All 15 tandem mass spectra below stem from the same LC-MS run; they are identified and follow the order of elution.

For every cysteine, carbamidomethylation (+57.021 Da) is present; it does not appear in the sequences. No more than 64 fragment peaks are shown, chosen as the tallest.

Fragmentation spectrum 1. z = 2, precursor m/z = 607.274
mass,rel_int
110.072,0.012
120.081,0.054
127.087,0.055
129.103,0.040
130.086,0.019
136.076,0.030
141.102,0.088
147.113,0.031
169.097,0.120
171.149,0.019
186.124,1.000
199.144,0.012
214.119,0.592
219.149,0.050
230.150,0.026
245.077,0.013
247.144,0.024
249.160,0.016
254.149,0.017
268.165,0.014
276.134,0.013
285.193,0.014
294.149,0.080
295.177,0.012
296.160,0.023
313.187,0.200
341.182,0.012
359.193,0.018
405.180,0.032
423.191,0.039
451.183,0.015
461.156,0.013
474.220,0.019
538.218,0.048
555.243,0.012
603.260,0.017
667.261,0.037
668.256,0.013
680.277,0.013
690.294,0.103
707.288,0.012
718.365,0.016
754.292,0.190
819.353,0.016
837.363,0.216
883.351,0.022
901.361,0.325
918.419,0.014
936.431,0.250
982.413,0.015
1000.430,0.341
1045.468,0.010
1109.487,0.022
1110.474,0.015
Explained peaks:
y1 +K 147.113
y2 +M[+15.9949] 294.149
y3 +E 423.191
y4 +D 538.218
y5 +E 667.261
y6 +S 754.292
y7 +F 901.361
y7(2+) 451.183
y8 +V 1000.430
b2 +NV 214.119
b3 +V 313.187
y1-18 129.103
y1-17 130.086
y2-64 230.150
y3-64 359.193
y3-18 405.180
y4-64 474.220
y5-64 603.260
y6-64 690.294
y7-64 837.363
y7-18 883.351
y8-64 936.431
y8-18 982.413
b3-18 295.177
b3-17 296.160
a2 186.124
a3 285.193
internal-VV-28 171.149
internal-VV 199.144
internal-VF-28 219.149
internal-ED 245.077
internal-VF 247.144
imm. F 120.081
Best match: NVVFSEDEM[+15.9949]K - 99%

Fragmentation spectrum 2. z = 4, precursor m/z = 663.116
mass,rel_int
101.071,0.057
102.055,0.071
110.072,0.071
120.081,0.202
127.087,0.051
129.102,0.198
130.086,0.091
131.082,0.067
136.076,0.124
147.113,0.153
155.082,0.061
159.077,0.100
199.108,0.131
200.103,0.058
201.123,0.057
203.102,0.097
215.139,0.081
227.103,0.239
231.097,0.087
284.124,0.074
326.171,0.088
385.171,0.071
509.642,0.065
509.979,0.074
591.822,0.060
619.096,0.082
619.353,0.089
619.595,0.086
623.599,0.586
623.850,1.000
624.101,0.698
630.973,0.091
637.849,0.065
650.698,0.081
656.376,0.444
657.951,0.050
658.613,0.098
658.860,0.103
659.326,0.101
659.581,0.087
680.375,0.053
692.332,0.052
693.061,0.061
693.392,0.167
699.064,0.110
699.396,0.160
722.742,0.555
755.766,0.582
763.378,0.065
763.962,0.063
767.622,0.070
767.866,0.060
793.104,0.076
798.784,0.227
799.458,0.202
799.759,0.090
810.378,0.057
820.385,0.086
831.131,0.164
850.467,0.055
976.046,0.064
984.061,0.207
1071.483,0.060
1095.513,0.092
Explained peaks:
y1 +K 147.113
y14(2+) 763.962
y14(3+) 509.642
y18(2+) 984.061
y18(3+) 656.376
y19(3+) +Q 699.064
y20(3+) +A 722.742
y21(3+) +V 755.766
y22(3+) +E 798.784
y23(3+) +P 831.131
y23(4+) 623.599
b2 +TG 159.077
b4 +PE 385.171
y1-18 129.102
y1-17 130.086
a2 131.082
precursor-18(4+) 658.613
precursor-17(4+) 658.860
internal-GPE 284.124
internal-PEV 326.171
imm. Q 101.071
imm. E 102.055
y14(3+) isotope 509.979
y23(4+) isotope 623.850
y23(4+) 2nd isotope 624.101
y19(3+) isotope 699.396
Best match: TGPEVAQPEVDTTLGRVRGRQVGVK - 90%

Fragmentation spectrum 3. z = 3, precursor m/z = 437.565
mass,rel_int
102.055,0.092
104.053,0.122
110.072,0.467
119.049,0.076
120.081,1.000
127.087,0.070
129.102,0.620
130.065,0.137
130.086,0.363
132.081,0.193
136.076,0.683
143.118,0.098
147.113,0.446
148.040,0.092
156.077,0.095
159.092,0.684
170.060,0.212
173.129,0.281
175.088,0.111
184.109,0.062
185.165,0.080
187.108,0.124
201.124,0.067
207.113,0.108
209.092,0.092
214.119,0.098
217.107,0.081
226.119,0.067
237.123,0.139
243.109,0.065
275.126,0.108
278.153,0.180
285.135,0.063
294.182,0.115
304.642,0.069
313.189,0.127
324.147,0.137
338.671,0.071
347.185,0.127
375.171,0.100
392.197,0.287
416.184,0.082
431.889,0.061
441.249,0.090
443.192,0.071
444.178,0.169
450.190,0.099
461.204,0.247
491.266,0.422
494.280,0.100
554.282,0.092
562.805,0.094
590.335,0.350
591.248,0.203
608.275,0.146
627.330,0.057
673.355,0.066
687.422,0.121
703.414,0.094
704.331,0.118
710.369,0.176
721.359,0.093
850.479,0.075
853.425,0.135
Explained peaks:
y1 +K 147.113
y2 +M 278.153
y3 +N 392.197
y4 +V 491.266
y5 +V 590.335
y6 +L 703.414
y7 +F 850.479
y8(2+) +H 494.280
y9(2+) +H 562.805
b2 +WH 324.147
b3 +H 461.204
b4 +F 608.275
b4(2+) 304.642
b5 +L 721.359
y1-18 129.102
y1-17 130.086
y3-17 375.171
b3-18 443.192
precursor-17(3+) 431.889
internal-VN 214.119
internal-HH 275.126
internal-HF 285.135
internal-VVN 313.189
imm. M 104.053
imm. H 110.072
imm. F 120.081
imm. W 159.092
Best match: WHHFLVVNMK - 99%

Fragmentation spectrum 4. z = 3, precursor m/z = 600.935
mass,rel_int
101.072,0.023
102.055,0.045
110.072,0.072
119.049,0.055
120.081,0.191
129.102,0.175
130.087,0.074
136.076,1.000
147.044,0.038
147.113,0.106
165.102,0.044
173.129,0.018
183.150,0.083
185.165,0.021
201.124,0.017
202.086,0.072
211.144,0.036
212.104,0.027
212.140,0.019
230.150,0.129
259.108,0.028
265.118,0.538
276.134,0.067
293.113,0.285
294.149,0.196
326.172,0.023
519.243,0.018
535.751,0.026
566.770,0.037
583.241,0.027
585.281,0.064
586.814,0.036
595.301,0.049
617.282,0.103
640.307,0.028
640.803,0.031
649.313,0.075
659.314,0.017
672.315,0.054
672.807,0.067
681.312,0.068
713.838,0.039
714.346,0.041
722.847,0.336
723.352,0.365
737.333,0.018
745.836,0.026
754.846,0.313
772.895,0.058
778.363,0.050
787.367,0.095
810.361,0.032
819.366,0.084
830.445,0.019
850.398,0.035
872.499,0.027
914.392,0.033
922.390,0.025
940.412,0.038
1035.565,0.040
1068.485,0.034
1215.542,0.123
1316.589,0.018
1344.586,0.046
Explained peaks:
y1 +K 147.113
y2 +M[+15.9949] 294.149
y5 +SSD 583.241
y8 +PSF 914.392
y9(2+) +R 535.751
y10(2+) +Y 617.282
y11(2+) +Q 681.312
y12(2+) +F 754.846
y13(2+) +E 819.366
b2 +YE 293.113
y1-18 129.102
y1-17 130.087
y2-64 230.150
y5-64 519.243
y8-64 850.398
y10-18 1215.542
y10-64(2+) 585.281
y11-17 1344.586
y11-64(2+) 649.313
y12-64(2+) 722.847
y12-18(2+) 745.836
y13-64(2+) 787.367
y13-18(2+) 810.361
a2 265.118
internal-FQ 276.134
internal-FQYR 595.301
imm. Q 101.072
imm. E 102.055
imm. F 120.081
imm. Y 136.076
y12-64(2+) isotope 723.352
Best match: YEFQYRPSFSSDM[+15.9949]K - 99%

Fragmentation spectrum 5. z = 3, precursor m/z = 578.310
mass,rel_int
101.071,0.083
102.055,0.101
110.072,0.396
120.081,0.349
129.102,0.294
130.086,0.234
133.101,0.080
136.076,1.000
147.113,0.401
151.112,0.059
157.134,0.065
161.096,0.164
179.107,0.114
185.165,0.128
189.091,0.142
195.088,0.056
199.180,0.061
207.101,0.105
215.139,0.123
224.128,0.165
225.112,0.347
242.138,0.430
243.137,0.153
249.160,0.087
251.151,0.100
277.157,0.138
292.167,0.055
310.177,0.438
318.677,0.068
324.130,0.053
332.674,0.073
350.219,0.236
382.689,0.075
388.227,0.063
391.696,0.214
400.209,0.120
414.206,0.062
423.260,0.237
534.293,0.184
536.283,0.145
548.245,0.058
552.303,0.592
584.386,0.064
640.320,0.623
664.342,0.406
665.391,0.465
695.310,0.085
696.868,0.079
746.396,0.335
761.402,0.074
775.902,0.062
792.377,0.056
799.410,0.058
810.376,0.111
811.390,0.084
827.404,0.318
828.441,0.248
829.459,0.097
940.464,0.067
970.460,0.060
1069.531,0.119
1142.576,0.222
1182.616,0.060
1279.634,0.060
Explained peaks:
y1 +K 147.113
y2 +Y 310.177
y3 +L 423.260
y4 +E 552.303
y5 +L 665.391
y9 1142.576
y10 +H 1279.634
y10(2+) 640.320
y11(2+) +L 696.868
y12(2+) +V 746.396
y1-18 129.102
y1-17 130.086
y2-18 292.167
y4-18 534.293
internal-HG 195.088
internal-YL-28 249.160
internal-LH 251.151
internal-YL 277.157
internal-HGE 324.130
internal-VLH 350.219
imm. Q 101.071
imm. E 102.055
imm. H 110.072
imm. Y 136.076
Best match: [+42.0106]-AKVLHGEQYLELYK - 90%

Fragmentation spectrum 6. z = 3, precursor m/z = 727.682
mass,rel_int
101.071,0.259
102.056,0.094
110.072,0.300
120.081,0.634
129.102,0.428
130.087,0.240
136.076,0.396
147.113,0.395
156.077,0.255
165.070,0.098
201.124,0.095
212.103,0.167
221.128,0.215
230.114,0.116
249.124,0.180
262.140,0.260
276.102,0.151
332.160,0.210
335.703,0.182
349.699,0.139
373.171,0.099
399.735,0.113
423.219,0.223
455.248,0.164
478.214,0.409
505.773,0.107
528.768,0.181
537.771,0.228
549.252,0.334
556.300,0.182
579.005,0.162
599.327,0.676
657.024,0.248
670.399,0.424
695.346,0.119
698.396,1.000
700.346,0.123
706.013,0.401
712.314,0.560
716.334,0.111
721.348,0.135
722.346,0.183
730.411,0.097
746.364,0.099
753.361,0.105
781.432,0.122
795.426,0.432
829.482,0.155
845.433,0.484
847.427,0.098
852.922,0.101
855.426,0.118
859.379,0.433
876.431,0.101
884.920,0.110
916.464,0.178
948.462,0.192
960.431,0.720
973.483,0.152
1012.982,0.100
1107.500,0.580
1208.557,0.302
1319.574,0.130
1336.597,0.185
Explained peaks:
y1 +K 147.113
y2 +D 262.140
y4 +SE 478.214
y5 +A 549.252
y6 +Y 712.314
y7 +F 859.379
y8 +T 960.431
y9 +F 1107.500
y10 +T 1208.557
y11 +Q 1336.597
b6 599.327
b7 +V 698.396
b7(2+) 349.699
b8 +M[+15.9949] 845.433
b8(2+) 423.219
b9 +Q 973.483
b10(2+) +T 537.771
y1-18 129.102
y1-17 130.087
y3-18 373.171
y11-17 1319.574
b8-64 781.432
b10-18(2+) 528.768
a7 670.399
internal-QT-18 212.103
internal-TF-28 221.128
internal-QT 230.114
internal-TF 249.124
internal-M[+15.9949]Q 276.102
imm. Q 101.071
imm. E 102.056
imm. F 120.081
imm. Y 136.076
Best match: LRAGSNVM[+15.9949]QTFTFYASEDK - 99%

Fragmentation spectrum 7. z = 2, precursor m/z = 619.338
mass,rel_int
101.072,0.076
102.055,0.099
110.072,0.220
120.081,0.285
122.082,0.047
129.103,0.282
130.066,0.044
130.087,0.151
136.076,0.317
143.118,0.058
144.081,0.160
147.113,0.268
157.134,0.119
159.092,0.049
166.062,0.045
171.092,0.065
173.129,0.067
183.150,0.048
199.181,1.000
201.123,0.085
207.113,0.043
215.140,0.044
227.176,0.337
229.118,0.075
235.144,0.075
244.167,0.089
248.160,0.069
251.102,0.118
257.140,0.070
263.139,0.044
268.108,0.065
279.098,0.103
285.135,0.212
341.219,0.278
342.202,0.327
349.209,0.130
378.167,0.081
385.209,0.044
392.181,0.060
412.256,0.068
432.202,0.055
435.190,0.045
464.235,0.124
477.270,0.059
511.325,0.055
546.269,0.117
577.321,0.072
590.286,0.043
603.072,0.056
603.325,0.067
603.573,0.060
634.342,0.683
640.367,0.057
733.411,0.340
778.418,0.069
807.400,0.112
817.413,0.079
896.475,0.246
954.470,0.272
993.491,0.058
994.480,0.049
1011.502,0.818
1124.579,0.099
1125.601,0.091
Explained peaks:
y1 +K 147.113
y2 +T 248.160
y3 +T 349.209
y4 +D 464.235
y5 +L 577.321
y6 +G 634.342
y7 +V 733.411
y8 +Y 896.475
y9 +D 1011.502
y10 +L 1124.579
b2 +LL 227.176
b3 +D 342.202
y1-18 129.103
y1-17 130.087
y9-18 993.491
y9-17 994.480
a2 199.181
internal-LD-28 201.123
internal-LD 229.118
internal-YV-28 235.144
internal-DY-28 251.102
internal-YV 263.139
internal-DY 279.098
internal-DYV 378.167
internal-VGLD 385.209
internal-LDY 392.181
internal-DYVG 435.190
imm. Y 136.076
Best match: LLDYVGLDTTK - 99%

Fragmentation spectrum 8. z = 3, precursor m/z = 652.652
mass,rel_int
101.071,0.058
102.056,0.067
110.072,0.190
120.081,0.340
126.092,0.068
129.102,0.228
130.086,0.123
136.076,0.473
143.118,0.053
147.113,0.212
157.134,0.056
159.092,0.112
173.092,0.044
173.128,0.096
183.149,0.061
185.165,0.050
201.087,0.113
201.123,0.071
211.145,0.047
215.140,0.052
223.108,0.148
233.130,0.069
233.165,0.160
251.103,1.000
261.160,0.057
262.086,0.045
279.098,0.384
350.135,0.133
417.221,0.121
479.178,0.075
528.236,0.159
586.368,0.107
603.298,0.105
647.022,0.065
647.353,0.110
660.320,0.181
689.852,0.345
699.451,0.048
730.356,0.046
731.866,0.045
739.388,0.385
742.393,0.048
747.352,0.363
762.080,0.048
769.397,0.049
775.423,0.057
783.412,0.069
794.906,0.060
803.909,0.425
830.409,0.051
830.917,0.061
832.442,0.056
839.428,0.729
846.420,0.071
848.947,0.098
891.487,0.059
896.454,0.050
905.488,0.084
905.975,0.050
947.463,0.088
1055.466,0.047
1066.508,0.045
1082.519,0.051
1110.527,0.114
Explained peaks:
y4 417.221
y5 +W 603.298
y6 +G 660.320
y7 +S 747.352
y8 +V 846.420
y10 +GY 1066.508
y13(2+) +GRV 689.852
y14(2+) +V 739.388
y15(2+) +E 803.909
y16(2+) +A 839.428
b2 +DY 279.098
b3 +A 350.135
b4 +E 479.178
b9 947.463
b10 +Y 1110.527
y15-18(2+) 794.906
y16-17(2+) 830.917
a2 251.103
internal-AE-28 173.092
internal-AE 201.087
imm. E 102.056
imm. Y 136.076
imm. W 159.092
Best match: DYAEVGRVGYVSGWGRNA - 99%

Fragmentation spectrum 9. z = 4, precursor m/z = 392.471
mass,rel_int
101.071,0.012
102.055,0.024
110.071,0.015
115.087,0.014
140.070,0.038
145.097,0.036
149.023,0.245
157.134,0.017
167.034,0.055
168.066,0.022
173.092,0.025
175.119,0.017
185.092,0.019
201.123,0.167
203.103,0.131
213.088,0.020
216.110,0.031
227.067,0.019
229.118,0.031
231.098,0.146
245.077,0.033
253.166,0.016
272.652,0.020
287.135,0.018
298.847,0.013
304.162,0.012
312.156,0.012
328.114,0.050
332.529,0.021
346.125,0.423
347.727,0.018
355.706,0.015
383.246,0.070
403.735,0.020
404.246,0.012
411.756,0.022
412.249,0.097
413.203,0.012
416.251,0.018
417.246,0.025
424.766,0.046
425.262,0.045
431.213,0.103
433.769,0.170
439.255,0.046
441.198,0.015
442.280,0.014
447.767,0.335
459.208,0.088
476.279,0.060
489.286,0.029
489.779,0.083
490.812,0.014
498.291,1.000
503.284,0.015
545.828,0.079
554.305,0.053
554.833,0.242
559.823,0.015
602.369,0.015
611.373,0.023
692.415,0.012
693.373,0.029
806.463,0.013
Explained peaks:
y2 +RE 304.162
y3 +L 417.246
y4 +H 554.305
y5(2+) +R 355.706
y6(2+) +I 412.249
y7(2+) +A 447.767
y7(3+) 298.847
y8(2+) +T 498.291
y8(3+) 332.529
y9(2+) +I 554.833
y10(2+) +I 611.373
b2 +TE 231.098
b3 +D 346.125
b4 +I 459.208
y2-17 287.135
y5-17 693.373
y6-17 806.463
y6-17(2+) 403.735
y7-17(2+) 439.255
y8-18(2+) 489.286
y8-17(2+) 489.779
y9-18(2+) 545.828
y10-18(2+) 602.369
b2-18 213.088
b3-18 328.114
b4-18 441.198
a2 203.103
a4 431.213
internal-TA-28 145.097
internal-TA 173.092
internal-DI-28 201.123
internal-ED-18 227.067
internal-DI 229.118
internal-ED 245.077
internal-TAIR 442.280
imm. E 102.055
imm. H 110.071
Best match: TEDIITAIRHLRE - 99%

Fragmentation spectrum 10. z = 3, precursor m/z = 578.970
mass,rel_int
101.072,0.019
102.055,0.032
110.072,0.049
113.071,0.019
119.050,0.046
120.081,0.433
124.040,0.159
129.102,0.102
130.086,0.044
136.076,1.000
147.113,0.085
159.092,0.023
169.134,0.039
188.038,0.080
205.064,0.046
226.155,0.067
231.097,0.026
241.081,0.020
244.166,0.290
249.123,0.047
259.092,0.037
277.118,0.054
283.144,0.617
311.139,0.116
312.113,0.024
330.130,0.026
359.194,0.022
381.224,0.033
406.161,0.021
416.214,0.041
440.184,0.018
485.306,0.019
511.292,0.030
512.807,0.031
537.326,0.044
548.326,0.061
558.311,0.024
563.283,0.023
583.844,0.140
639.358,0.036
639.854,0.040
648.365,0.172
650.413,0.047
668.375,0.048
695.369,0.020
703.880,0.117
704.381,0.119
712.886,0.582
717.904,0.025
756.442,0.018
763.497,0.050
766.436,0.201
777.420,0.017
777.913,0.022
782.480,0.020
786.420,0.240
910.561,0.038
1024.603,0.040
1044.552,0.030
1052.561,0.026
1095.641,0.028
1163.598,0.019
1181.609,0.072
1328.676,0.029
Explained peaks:
y1 +K 147.113
y2 +P 244.166
y3 +H 381.224
y4 +R 537.326
y5 +L 650.413
y6 +L 763.497
y7 +F 910.561
y8 +N 1024.603
y8(2+) 512.807
y9 +A 1095.641
y9(2+) 548.326
y10(2+) +A 583.844
y11(2+) +E 648.365
y12(2+) +E 712.886
y13(2+) +F 786.420
b2 +YF 311.139
b3 +E 440.184
y1-18 129.102
y1-17 130.086
y2-18 226.155
y11-18(2+) 639.358
y11-17(2+) 639.854
y12-18(2+) 703.880
y13-18(2+) 777.420
y13-17(2+) 777.913
a2 283.144
internal-EE-28 231.097
internal-EE-18 241.081
internal-FE-28 249.123
internal-EE 259.092
internal-FE 277.118
internal-EEA 330.130
internal-FEE 406.161
imm. E 102.055
imm. H 110.072
imm. F 120.081
imm. Y 136.076
y12-18(2+) isotope 704.381
Best match: YFEEAANFLLRHPK - 99%

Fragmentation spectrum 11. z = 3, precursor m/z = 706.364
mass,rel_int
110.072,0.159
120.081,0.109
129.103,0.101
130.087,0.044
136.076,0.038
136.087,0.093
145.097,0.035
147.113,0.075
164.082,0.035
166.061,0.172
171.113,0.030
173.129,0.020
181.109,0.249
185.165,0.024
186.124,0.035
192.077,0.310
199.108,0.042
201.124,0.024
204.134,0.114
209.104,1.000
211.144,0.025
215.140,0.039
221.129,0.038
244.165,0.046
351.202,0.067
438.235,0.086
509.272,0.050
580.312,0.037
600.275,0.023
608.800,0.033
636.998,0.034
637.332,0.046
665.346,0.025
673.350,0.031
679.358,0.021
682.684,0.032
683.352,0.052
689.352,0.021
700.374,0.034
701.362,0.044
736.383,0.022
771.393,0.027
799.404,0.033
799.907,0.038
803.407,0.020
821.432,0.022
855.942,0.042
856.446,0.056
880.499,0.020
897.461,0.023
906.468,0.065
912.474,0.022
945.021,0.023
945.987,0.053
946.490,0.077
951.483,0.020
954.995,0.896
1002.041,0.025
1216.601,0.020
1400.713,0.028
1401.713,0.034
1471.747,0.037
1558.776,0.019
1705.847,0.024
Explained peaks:
y1 +K 147.113
y2 +G 204.134
y3 +F 351.202
y4 +S 438.235
y5 +A 509.272
y6 +A 580.312
y15(2+) 799.404
y16(2+) +L 855.942
y17(2+) +T 906.468
y18(2+) +P 954.995
y18(3+) 636.998
y19(3+) +H 682.684
b2 +AH 209.104
y1-18 129.103
y1-17 130.087
y2-18 186.124
y17-18(2+) 897.461
y18-18(2+) 945.987
y18-17(2+) 946.490
a2 181.109
internal-PT-28 171.113
internal-LS-28 173.129
internal-PT 199.108
internal-LS 201.124
internal-TL 215.140
imm. H 110.072
imm. F 120.081
y18(3+) isotope 637.332
y15(2+) isotope 799.907
y16(2+) isotope 856.446
Best match: AHPTLSEAFREANLAASFGK - 99%

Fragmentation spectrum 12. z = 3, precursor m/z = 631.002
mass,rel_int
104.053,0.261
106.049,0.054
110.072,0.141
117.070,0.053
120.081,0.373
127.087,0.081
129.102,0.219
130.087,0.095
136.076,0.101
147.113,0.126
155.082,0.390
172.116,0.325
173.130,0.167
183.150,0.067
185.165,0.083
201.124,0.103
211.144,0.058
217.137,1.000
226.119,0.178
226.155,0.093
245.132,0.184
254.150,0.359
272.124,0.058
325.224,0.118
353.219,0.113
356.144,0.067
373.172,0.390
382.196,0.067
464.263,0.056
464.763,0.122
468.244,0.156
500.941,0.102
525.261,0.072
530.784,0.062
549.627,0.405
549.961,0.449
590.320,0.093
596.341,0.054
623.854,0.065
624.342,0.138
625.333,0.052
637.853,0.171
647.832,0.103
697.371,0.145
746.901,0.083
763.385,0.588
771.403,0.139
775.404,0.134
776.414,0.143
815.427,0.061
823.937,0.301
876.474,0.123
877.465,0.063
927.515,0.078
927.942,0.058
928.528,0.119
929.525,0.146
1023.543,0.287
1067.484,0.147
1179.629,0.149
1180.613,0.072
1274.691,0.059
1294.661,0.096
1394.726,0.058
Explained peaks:
y3 +PQE 373.172
y6 +PRH 763.385
y6(2+) 382.196
y7 +L 876.474
y8 +F 1023.543
y10 +GV 1179.629
y10(2+) 590.320
y11 +D 1294.661
y11(2+) 647.832
y12(2+) +V 697.371
y13(2+) +V 746.901
y14(2+) +G 775.404
y15(2+) +P 823.937
y15(3+) 549.627
b2 +MI 245.132
y3-17 356.144
y15-17(2+) 815.427
a2 217.137
precursor-17(3+) 625.333
internal-PG-28 127.087
internal-PG 155.082
internal-IP-28 183.150
internal-IP 211.144
internal-PQ 226.119
internal-PGV 254.150
internal-VDG 272.124
internal-PGVV 353.219
internal-PGVVD 468.244
imm. M 104.053
imm. H 110.072
imm. F 120.081
y15(3+) isotope 549.961
Best match: MIPGVVDGVFLPRHPQE - 99%

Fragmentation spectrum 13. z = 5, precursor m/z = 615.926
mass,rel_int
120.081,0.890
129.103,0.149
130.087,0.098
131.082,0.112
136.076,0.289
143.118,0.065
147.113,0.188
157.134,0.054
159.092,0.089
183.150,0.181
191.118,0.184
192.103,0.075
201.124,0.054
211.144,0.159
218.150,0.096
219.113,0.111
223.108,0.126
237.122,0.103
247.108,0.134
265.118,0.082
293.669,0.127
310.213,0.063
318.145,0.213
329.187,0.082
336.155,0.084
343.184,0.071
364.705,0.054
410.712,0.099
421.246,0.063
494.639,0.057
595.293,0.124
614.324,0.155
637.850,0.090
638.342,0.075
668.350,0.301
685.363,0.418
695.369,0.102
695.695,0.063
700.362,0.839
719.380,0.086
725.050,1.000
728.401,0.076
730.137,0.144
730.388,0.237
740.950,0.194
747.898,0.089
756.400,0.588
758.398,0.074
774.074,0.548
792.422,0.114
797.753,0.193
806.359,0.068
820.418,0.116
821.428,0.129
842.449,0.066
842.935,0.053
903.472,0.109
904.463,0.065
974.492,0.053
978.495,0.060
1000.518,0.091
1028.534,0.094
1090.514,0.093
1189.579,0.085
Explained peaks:
y1 +K 147.113
y2 +A 218.150
y11(2+) 637.850
y17(3+) 668.350
y19(3+) +AV 725.050
y20(3+) +F 774.074
y21(3+) +A 797.753
y22(3+) +A 821.428
b6 614.324
b7 +A 685.363
b7(2+) 343.184
b8 +A 756.400
b9 +F 903.472
y1-18 129.103
y1-17 130.087
y2-17 201.124
a2 131.082
a8 728.401
internal-AF-28 191.118
internal-AF 219.113
imm. F 120.081
imm. Y 136.076
Best match: SADRLAAAFAVSRLEQDEYALRSHSLAK - 90%
Probably mixed in: YTAIPIVGQVFQSHCK, charge 3, m/z 616.65; its peaks: b2 265.118, b3 336.155, y6 806.359, y9 1090.514, y10 1189.579

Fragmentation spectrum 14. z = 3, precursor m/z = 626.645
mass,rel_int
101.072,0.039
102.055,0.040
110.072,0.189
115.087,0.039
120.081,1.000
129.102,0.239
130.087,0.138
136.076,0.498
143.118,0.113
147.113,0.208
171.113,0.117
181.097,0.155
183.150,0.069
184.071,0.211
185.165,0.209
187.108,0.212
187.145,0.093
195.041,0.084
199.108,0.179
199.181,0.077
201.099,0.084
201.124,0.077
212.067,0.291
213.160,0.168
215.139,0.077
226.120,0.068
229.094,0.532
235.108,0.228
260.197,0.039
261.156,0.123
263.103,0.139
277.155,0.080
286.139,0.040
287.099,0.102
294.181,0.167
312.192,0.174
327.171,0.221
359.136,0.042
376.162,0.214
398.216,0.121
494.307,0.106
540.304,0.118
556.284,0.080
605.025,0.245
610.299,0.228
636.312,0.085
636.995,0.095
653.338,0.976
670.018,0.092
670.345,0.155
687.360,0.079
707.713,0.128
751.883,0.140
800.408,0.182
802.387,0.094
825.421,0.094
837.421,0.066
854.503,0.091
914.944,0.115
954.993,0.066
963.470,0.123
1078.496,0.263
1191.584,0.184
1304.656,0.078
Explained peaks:
y1 +K 147.113
y2 +N 261.156
y3 +H 398.216
y5 +GT 556.284
y6 +P 653.338
y6(2+) 327.171
y7 +F 800.408
y8 +Y 963.470
y9 +D 1078.496
y10 +I 1191.584
y11 +I 1304.656
y13(2+) +PT 751.883
y14(2+) +F 825.421
b2 +NN 229.094
b3 +F 376.162
y1-18 129.102
y1-17 130.087
y6-17 636.312
b2-17 212.067
b3-17 359.136
a2 201.099
internal-PT-28 171.113
internal-PT-18 181.097
internal-TI-28 187.145
internal-PT 199.108
internal-TI 215.139
internal-PTI-18 294.181
internal-PTI 312.192
internal-PTIID 540.304
imm. H 110.072
imm. F 120.081
imm. Y 136.076
Best match: NNFPTIIDYFPGTHNK - 99%

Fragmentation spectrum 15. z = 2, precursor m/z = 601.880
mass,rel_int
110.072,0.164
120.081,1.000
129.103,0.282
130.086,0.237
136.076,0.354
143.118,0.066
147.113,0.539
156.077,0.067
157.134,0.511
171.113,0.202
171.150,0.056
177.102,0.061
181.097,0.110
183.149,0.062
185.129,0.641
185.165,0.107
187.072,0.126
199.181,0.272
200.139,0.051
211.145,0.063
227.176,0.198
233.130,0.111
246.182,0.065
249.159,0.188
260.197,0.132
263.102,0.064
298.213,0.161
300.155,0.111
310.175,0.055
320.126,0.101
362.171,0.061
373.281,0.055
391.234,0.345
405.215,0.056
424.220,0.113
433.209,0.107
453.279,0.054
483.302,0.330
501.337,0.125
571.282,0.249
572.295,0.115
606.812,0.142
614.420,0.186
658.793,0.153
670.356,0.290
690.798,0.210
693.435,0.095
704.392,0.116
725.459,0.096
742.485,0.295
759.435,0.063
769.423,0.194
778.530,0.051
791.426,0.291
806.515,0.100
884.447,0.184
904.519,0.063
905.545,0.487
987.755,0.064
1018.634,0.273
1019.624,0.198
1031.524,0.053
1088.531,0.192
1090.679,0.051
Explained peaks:
y1 +K 147.113
y2 +L 260.197
y3 +L 373.281
y4 +Q 501.337
y5 +I 614.420
y6 +Q 742.485
y7 +Y 905.545
y7(2+) 453.279
y8 +L 1018.634
b2 +LA 185.129
b3 +L 298.213
y1-18 129.103
y1-17 130.086
y6-17 725.459
a2 157.134
internal-LYQ 405.215
imm. Y 136.076
Best match: LALYQIQLLK - 99%

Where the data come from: This sample is of Homo sapiens origin. Sample details: method: Q Exactive, LC-MS/MS. Fragmentation technique: HCD.